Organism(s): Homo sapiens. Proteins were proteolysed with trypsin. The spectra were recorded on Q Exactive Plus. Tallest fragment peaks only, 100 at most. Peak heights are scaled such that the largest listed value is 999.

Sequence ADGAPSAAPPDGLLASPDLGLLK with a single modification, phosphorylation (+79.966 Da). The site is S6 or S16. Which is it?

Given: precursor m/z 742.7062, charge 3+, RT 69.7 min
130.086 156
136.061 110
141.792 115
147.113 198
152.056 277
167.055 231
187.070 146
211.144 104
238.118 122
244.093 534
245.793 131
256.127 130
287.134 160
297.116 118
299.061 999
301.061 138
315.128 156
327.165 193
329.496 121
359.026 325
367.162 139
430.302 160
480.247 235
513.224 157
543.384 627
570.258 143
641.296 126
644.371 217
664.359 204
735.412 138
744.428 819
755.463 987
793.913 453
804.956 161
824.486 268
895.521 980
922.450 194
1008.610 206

The location is S16: ADGAPSAAPPDGLLAS[Phospho]PDLGLLK. It is S16, and not S6, that fits b(7) at 570.258, b(8) at 641.296 and y(8) at 922.450.

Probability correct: 99%
Peak assignments: 130.086 (y(1)-NH3), 147.113 (y(1)), 187.070 (b(2)), 238.118 (int APS-H2O), 244.093 (b(3)), 256.127 (int APS), 287.134 (a(4)), 297.116 (b(4)-H2O), 315.128 (b(4)), 327.165 (int APSA), 367.162 (int PPDG), 430.302 (y(4)), 480.247 (int PPDGL), 543.384 (y(5)), 570.258 (b(7)), 641.296 (b(8)), 744.428 (y(15)-H3PO4²⁺), 755.463 (y(7)), 824.486 (y(8)-H3PO4), 895.521 (y(9)-H3PO4), 922.450 (y(8)), 1008.610 (y(10)-H3PO4)